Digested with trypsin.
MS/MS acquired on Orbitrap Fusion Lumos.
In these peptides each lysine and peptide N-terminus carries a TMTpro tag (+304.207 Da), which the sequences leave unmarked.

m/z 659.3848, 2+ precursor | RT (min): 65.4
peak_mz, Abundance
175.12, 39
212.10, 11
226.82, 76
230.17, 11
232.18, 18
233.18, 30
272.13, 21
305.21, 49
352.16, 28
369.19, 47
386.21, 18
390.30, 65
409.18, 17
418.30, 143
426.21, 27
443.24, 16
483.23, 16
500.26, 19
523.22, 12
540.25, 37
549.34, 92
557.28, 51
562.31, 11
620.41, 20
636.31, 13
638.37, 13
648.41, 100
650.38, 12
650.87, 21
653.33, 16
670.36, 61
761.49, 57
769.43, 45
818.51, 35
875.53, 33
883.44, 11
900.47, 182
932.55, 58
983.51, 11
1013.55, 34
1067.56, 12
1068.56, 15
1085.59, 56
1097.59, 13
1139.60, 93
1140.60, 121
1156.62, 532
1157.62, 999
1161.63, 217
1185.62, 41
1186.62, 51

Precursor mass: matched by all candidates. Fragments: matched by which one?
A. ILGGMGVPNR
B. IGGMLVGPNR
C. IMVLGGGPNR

Chosen: C (IMVLGGGPNR). Matched fragment ions of the b and y series: 5 for A, 7 for B and 15 for C.

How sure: 99%
Labelled peaks:
| m/z | ion |
|---|---|
| 175.12 | y1 |
| 212.10 | internal-GGP |
| 272.13 | y2-NH3 |
| 305.21 | cleaved tag |
| 369.19 | y3-NH3 |
| 386.21 | y3 |
| 390.30 | a1 |
| 418.30 | b1 |
| 426.21 | y4-NH3 |
| 443.24 | y4 |
| 483.23 | y5-NH3 |
| 500.26 | y5 |
| 540.25 | y6-NH3 |
| 549.34 | b2 |
| 557.28 | y6 |
| 620.41 | a3 |
| 648.41 | b3 |
| 650.38 | precursor-H2O++ |
| 650.87 | precursor-NH3++ |
| 653.33 | y7-NH3 |
| 670.36 | y7 |
| 761.49 | b4 |
| 769.43 | y8 |
| 818.51 | b5 |
| 875.53 | b6 |
| 883.44 | y9-NH3 |
| 900.47 | y9 |
| 932.55 | b7 |